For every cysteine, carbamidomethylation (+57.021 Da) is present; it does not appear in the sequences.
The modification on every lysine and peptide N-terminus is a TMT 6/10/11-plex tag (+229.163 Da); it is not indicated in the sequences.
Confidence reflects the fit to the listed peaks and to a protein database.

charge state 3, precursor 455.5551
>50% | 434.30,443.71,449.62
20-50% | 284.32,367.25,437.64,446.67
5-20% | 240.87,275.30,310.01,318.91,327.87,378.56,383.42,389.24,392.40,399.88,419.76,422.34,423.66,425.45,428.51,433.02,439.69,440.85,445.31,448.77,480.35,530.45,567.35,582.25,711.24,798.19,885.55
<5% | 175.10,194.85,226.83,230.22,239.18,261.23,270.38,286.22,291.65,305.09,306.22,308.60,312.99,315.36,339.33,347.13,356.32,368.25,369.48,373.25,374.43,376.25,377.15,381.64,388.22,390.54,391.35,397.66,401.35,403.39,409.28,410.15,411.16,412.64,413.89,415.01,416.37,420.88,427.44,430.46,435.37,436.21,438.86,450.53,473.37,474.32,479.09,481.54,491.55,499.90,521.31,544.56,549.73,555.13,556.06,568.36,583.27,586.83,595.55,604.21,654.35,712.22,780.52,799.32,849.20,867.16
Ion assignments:
- 175.10: y1
- 275.30: b3-H2O^2+
- 284.32: b3^2+
- 306.22: y2
- 339.33: a1
- 356.32: y5^2+
- 367.25: b1
- 368.25: b1 isotope
- 383.42: b5-H2O^2+
- 392.40: b5^2+
- 399.88: y6^2+
- 434.30: y7-H2O^2+
- 449.62: precursor-H2O^3+
- 480.35: b2
- 481.54: b2 isotope
- 499.90: y8^2+
- 567.35: b3
- 568.36: b3 isotope
- 582.25: y4
- 583.27: y4 isotope
- 654.35: b4
- 711.24: y5
- 712.22: y5 isotope
- 798.19: y6
- 799.32: y6 isotope
ID: HLSSEEM(ox)MR
Certainty: 90%
Other candidates: HLSSEEMM(ox)R (confidence 5%)
Too few site-determining ions to place the modification firmly.
Chemical formula: C52[13C]4H94N15[15N]O19S2 | Theoretical neutral mass: 1363.6427 Da | Matched intensity: 48% | Bonds covered: 7 of 8 | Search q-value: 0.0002 | Observed mass: 1363.643 Da

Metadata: Organism of origin: Homo sapiens. Sample details: run type: fraction series; material: hiPSC-derived pancreatic endocrine cells and adult pancreatic islets (mixed in TMT pool); extract: basic pH reversed-phase peptide fraction. For digestion, trypsin was used. Acquisition: CID on Orbitrap Fusion. MS2 resolution: low (0.5 m/z tolerance).